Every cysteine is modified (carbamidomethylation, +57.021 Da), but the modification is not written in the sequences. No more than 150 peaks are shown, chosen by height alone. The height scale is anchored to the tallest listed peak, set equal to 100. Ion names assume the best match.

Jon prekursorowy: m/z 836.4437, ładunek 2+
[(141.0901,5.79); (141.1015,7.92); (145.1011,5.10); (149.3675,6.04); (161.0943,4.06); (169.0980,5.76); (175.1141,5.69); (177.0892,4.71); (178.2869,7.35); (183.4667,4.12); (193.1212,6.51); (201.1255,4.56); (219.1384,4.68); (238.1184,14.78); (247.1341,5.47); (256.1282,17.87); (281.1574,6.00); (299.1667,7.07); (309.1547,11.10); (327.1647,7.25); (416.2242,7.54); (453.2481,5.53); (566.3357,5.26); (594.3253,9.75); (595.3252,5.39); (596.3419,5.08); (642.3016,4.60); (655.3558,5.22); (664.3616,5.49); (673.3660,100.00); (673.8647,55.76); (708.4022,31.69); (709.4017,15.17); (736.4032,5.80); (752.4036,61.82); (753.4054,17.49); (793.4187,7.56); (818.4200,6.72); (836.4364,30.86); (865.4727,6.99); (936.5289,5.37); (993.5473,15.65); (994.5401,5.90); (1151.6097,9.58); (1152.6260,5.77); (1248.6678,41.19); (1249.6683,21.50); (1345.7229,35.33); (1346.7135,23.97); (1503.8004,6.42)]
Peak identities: 673.3660 is y15++, 752.4036 is y8+, 673.8647 is y15++ isotope, 1248.6678 is y14+, 1345.7229 is y15+, 1249.6683 is y14+ isotope, 256.1282 is b3+, 753.4054 is y8+ isotope, 993.5473 is y11+, 238.1184 is b3-H2O+, 309.1547 is b4-H2O+, 1151.6097 is y13+, 141.1015 is a2+, 416.2242 is y4+, 327.1647 is b4+, 865.4727 is y9+, 1503.8004 is y17+, 169.0980 is b2+, 664.3616 is y15-H2O++, 936.5289 is y10+, 655.3558 is y7+
Likeliest peptide: APSAPPGTGALPPAAPSGR [very high, 99%]
Formula: C73H118N22O23
Monoisotopic mass: 1670.8740 Da
Intensity explained: 65%
Backbone bonds with an ion: 11 of 18
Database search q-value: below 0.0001
Species: Homo sapiens
Observed mass: 1670.873 Da
Residues whose order the peaks leave open: A1-P2, G7-T8, P13-A15, P16-R19

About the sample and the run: The sample was prepared from Homo sapiens. The sample: strain: OSU-CLL; material: cells; treatment: alkyne-tagged analog 19; time: 2 h; extract: click-chemistry biotin azide streptavidin pull-down, tryptic digest. Protease used: trypsin. Instrument: Orbitrap Fusion Lumos, HCD.